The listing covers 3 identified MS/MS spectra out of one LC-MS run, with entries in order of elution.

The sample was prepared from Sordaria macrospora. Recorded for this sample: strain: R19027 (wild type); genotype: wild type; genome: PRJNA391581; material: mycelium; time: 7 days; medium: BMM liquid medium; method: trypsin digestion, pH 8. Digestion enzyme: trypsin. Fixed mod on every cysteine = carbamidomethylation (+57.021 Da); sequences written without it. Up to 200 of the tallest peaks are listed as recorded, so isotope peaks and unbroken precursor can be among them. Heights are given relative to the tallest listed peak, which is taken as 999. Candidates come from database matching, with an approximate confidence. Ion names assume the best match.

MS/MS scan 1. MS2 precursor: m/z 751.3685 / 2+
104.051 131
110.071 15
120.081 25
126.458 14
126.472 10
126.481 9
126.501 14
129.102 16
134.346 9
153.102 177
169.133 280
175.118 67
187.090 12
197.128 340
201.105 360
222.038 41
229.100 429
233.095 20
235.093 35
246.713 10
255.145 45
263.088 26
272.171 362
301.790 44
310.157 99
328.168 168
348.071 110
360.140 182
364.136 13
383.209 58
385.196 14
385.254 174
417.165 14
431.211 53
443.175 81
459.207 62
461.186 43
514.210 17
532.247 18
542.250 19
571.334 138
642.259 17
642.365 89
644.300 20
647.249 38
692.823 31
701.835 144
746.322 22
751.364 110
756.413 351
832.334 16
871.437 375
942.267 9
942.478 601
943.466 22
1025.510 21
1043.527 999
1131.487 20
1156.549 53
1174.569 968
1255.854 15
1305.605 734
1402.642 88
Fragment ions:
- immonium M, 104.051
- a2, 169.133
- y1, 175.118
- b2, 197.128
- int. PM-CO, 201.105
- int. PM, 229.100
- int. MT, 233.095
- int. MM-CO, 235.093
- y2-NH3, 255.145
- int. MM, 263.088
- y2, 272.171
- b3-H2O, 310.157
- b3, 328.168
- int. PMM, 360.140
- int. MMT, 364.136
- y3, 385.254
- a4, 431.211
- b4, 459.207
- int. PMMT, 461.186
- b5-H2O, 542.250
- y4, 571.334
- y5, 642.365
- y11-H2O^2, 644.300
- int. PMMTAD, 647.249
- y12-H2O^2, 692.823
- y12^2, 701.835
- b7, 746.322
- prec^2, 751.364
- y6, 756.413
- y7, 871.437
- y8, 942.478
- y9-H2O, 1025.510
- y9, 1043.527
- y10-H2O, 1156.549
- y10, 1174.569
- y11, 1305.605
- y12, 1402.642
Peptide candidates:
- VPMMTADNAWLPR | firm, 99%
Elemental formula: C66H104N18O18S2 | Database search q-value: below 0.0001 | Source protein: Elongation factor 3 (SMACR_03040, A0A8S8ZNZ7) | Protein positions: 842-854 | Organism: Sordaria macrospora | Precursor neutral mass: 1500.722 Da

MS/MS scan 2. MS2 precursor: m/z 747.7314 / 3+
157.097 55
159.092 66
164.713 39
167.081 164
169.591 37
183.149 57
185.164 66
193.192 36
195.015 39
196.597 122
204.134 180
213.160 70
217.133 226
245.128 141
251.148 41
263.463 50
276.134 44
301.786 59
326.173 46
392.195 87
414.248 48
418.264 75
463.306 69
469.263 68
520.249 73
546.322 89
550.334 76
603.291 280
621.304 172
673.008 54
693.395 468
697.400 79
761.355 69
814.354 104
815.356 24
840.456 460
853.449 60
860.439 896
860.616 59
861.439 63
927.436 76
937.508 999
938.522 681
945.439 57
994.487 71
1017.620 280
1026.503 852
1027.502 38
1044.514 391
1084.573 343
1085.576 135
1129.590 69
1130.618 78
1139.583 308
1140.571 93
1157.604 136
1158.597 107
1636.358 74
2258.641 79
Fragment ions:
- a2, 185.164
- y2, 204.134
- b2, 213.160
- int. FP-CO, 217.133
- int. FP, 245.128
- int. LH, 251.148
- int. FQ, 276.134
- int. FPF, 392.195
- y4, 418.264
- b4, 463.306
- y8^2, 469.263
- y5, 546.322
- b5, 550.334
- int. PFFQT, 621.304
- y6, 693.395
- b6, 697.400
- y7, 840.456
- b7, 860.439
- b7 iso1, 861.439
- y8, 937.508
- b9-H2O, 1026.503
- b9-H2O iso1, 1027.502
- b9, 1044.514
- y9, 1084.573
- y9 iso1, 1085.576
- b10-H2O, 1139.583
- b10, 1157.604
- b10 iso1, 1158.597
Peptide candidates:
- VLLHSFM[Dioxidation]PSIFPFFQTIGK | good, 90%
Elemental formula: C109H161N23O26S | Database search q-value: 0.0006 | Source protein: HECT-type E3 ubiquitin transferase (SMACR_06263, A0A8S8ZDN5) | Protein positions: 1190-1208 | Organism: Sordaria macrospora | Precursor neutral mass: 2240.172 Da

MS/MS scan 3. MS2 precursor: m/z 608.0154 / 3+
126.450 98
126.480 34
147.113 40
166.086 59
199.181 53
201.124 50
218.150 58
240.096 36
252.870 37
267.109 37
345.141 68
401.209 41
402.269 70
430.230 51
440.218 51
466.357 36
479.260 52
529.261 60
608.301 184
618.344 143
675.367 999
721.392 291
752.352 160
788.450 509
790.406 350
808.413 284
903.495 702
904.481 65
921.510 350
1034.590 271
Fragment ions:
- y1, 147.113
- a2, 201.124
- y2, 218.150
- int. HE, 267.109
- int. GSEA, 345.141
- y4, 402.269
- b4, 479.260
- y6, 618.344
- y7, 675.367
- b6, 721.392
- y8, 788.450
- b7-H2O, 790.406
- b7, 808.413
- b8-H2O, 903.495
- b8-NH3, 904.481
- b8, 921.510
- b9, 1034.590
Peptide candidates:
- N[Deamidated]LIHEISLLLGSEALAK | good, 95%
Elemental formula: C82H140N20O26 | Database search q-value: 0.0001 | Source protein: uracil phosphoribosyltransferase (SMACR_00078, A0A8S8ZHV5) | Protein positions: 35-51 | Organism: Sordaria macrospora | Precursor neutral mass: 1821.024 Da